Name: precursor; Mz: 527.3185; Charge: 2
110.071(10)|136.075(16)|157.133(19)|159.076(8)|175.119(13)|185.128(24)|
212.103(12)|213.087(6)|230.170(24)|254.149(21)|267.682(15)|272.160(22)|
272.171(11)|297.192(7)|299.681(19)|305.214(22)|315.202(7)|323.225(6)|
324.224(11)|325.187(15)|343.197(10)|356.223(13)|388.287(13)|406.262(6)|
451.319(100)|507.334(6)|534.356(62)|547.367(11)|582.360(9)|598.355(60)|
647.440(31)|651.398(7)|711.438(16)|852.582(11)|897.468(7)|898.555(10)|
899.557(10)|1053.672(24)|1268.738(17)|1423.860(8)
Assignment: IASAIM[+15.9949]K[+304.2071], secure
Modifications: oxidation on M6 and a TMTpro tag on K7; Formula: C40[13C]7H85N9[15N]2O13S; Calculated monoisotopic mass: 1052.6225 Da; Precursor mass error: -0.0 ppm; Bonds covered: 5 of 6; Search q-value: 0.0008; Protein's organism: Mus musculus; Neutral mass: 1052.622 Da; Residues the ladder does not order: I1-A2
Ion assignments:
m/z 157.133: a2
m/z 185.128: b2
m/z 254.149: b3-H2O
m/z 272.160: b3
m/z 305.214: intact tag
m/z 315.202: a4
m/z 325.187: b4-H2O
m/z 343.197: b4
m/z 451.319: y1
m/z 534.356: y2-CH4SO
m/z 598.355: y2
m/z 647.440: y3-CH4SO
m/z 711.438: y3

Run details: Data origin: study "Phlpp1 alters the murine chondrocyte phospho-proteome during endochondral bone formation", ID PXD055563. Sample from Mus musculus. Sample conditions: material: chondrocytes; extract: total protein (unenriched); fraction: 04. Proteolysis: trypsin. Spectra were acquired on Orbitrap Fusion Lumos.